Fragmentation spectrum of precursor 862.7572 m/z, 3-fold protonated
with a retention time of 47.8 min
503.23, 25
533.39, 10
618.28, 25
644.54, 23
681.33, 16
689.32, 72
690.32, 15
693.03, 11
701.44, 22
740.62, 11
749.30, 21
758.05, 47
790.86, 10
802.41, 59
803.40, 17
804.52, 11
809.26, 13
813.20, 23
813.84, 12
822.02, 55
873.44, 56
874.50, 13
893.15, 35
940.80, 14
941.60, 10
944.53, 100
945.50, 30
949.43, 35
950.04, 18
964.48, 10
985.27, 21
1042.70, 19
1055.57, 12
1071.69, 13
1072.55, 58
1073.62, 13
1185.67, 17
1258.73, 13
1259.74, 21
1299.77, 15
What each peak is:
944.53  y9
689.32  y6
802.41  y7
1072.55  y10
873.44  y8
822.02  b14 2+
758.05  b13 2+
893.15  b16 2+
949.43  b17 2+
945.50  y9 isotope
618.28  y5
503.23  y4
644.54  b11 2+
701.44  b12 2+
985.27  b18 2+
1042.70  b19 2+
1185.67  y11
803.40  y7 isotope
681.33  b6
690.32  y6 isotope
1299.77  y12
1073.62  y10 isotope
1071.69  y19 2+
874.50  y8 isotope
1055.57  y10-NH3
533.39  b9 2+
790.86  y21 3+
Candidates, best first: {"SEIDHVKKQC[Trioxidation]ANLQAAIADAEQR": "fairly confident"}
Mods: trioxidation on C10 | Chemical formula: C105H176N34O40S | Measured neutral mass: 2585.250 Da

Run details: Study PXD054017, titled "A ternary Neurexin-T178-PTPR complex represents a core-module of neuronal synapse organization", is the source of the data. Organisms in this study: Mus musculus and Rattus norvegicus. The proteins were cleaved with trypsin. The fragment scans are low resolution (about ±0.5 m/z).